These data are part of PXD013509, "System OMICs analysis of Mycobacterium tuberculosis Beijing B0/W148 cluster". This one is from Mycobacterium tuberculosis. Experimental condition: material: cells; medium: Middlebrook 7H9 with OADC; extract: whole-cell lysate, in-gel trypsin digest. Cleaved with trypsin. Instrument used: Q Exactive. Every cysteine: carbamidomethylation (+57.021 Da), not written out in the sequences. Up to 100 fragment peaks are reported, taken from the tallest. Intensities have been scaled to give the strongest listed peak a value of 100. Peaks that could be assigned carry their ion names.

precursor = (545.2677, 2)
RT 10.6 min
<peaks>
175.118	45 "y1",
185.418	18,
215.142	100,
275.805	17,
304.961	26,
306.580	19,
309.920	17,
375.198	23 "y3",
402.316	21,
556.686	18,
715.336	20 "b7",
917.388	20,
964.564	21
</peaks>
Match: IASDRGDAER
Certainty: 60%
Observed mass: 1088.521 Da